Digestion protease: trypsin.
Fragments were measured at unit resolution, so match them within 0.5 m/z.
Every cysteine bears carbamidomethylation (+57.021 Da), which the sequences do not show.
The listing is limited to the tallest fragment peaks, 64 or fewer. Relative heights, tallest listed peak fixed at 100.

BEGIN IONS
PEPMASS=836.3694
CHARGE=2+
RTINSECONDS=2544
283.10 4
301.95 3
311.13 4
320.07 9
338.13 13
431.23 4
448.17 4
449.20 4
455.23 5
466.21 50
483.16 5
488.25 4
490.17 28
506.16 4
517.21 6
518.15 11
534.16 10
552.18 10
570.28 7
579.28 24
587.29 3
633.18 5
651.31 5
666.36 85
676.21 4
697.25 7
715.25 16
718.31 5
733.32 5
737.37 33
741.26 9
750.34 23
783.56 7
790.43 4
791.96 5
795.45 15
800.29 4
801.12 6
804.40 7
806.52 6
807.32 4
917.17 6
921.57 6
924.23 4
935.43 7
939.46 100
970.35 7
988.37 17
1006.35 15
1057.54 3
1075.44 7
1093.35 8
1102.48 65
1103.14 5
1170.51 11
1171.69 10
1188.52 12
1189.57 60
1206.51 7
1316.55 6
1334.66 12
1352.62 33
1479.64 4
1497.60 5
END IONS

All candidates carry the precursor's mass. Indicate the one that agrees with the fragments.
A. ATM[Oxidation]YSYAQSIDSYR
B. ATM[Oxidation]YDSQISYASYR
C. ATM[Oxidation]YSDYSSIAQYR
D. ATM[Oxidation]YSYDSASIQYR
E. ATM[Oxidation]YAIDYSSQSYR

Choice D, ATM[Oxidation]YSYDSASIQYR.

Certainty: 99%
Marked peaks: b3-H2O (301.95), b3 (320.07), y2 (338.13), y3-H2O (448.17), y3-NH3 (449.20), a4 (455.23), y3 (466.21), b4 (483.16), b5-H2O (552.18), b5 (570.28), y4 (579.28), y5 (666.36), b6-H2O (715.25), b6 (733.32), y6 (737.37), y12-H2O++ (741.26), y12++ (750.34), y7-H2O (806.52), b8 (935.43), y8 (939.46), b9-H2O (988.37), b9 (1006.35), b10-H2O (1075.44), b10 (1093.35), y9 (1102.48), b11-H2O (1188.52), y10 (1189.57), b11 (1206.51), b12-H2O (1316.55), b12 or y11-H2O (1334.66), y11 (1352.62), b13-H2O (1479.64), b13 (1497.60)